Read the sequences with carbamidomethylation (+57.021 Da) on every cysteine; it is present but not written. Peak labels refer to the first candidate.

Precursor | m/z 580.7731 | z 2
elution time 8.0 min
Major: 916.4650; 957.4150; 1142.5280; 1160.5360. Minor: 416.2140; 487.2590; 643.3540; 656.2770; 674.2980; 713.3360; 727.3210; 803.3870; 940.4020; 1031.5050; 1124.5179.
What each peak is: 416.2140 y4+, 487.2590 y5+, 643.3540 y6+, 656.2770 b5-H2O+, 674.2980 b5+, 727.3210 b6-H2O+, 803.3870 y7+, 916.4650 y8+, 940.4020 b8-NH3+, 957.4150 b8+, 1031.5050 y9+, 1160.5360 p+
Match: EDLCRAPDGK
ID confidence: 99%
Modifications: only the fixed ones | Formula: C46H77N15O18S | Theoretical neutral mass: 1159.5292 Da | Matched intensity: 82% | Protein match: Complement C1q subcomponent subunit A (C1QA, P02745) | Residues: 23-32 | Protein's organism: Homo sapiens | Specificity: one end was not made by the enzyme | Residues whose order the peaks leave open: P7-D8, G9-K10

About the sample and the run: Source organism: Homo sapiens. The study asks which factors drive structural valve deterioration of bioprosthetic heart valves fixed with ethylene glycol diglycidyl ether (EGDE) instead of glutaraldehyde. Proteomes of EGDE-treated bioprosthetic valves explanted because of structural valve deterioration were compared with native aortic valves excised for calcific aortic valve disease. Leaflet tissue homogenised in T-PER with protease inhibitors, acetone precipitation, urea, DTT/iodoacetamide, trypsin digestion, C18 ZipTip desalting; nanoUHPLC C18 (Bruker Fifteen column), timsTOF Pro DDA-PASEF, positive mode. Proteins were subjected to digestion with trypsin.